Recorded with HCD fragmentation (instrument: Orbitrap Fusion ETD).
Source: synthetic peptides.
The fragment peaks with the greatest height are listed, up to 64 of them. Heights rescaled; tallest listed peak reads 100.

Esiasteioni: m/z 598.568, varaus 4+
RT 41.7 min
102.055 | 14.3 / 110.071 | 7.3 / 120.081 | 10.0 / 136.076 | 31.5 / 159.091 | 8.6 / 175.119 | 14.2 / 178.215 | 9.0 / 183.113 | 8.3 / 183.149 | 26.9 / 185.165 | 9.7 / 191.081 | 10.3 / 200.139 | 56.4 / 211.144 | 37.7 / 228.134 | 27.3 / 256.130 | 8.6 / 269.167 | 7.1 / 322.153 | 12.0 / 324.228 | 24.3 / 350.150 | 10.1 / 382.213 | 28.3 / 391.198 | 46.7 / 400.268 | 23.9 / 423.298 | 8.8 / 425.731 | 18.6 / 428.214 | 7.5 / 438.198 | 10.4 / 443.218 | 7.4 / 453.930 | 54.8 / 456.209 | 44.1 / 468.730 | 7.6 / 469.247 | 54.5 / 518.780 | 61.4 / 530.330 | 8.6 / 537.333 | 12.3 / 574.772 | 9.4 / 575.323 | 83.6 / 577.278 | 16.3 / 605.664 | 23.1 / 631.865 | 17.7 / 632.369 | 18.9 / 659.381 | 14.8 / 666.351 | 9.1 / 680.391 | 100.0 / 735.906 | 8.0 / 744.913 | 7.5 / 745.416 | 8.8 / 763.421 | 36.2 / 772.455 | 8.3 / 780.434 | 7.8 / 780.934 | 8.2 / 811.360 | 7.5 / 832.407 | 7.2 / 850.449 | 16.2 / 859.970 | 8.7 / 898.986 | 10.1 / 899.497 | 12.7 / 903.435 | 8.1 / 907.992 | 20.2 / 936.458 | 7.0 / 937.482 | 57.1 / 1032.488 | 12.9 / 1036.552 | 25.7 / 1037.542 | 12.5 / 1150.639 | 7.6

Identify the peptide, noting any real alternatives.
NLYWPGTAEPLLVSSPEHPKR (99%)

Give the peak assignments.
175.119 y1 +R | 400.268 y3 +PK | 269.167 y4(2+) +H | 763.421 y6 +PE | 382.213 y6(2+) | 850.449 y7 +S | 425.731 y7(2+) | 937.482 y8 +S | 469.247 y8(2+) | 1036.552 y9 +V | 518.780 y9(2+) | 575.323 y10(2+) +L | 631.865 y11(2+) +L | 680.391 y12(2+) +P | 453.930 y12(3+) | 744.913 y13(2+) +E | 780.434 y14(2+) +A | 907.992 y17(2+) +PGT | 605.664 y17(3+) | 228.134 b2 +NL | 391.198 b3 +Y | 577.278 b4 +W | 832.407 b7 +PGT | 903.435 b8 +A | 1032.488 b9 +E | 745.416 y6-18 | 735.906 y13-18(2+) | 898.986 y17-18(2+) | 200.139 a2 | 183.149 int PL-28 | 211.144 int PL | 256.130 int PGT | 322.153 int YW-28 | 324.228 int PLL | 350.150 int YW | 423.298 int PLLV | 456.209 int PGTAE | 102.055 E immonium | 110.071 H immonium | 136.076 Y immonium | 159.091 W immonium | 632.369 y11(2+) 13C | 780.934 y14(2+) 13C | 899.497 y17-18(2+) 13C | 1037.542 y9 13C

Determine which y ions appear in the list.
y1, y3, y4, y6, y7, y8, y9, y10, y11, y12, y13, y14 and y17.

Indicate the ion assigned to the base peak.
It is y12(2+) at m/z 680.391: the last 12 residues (PLLVSSPEHPKR), charge 2+.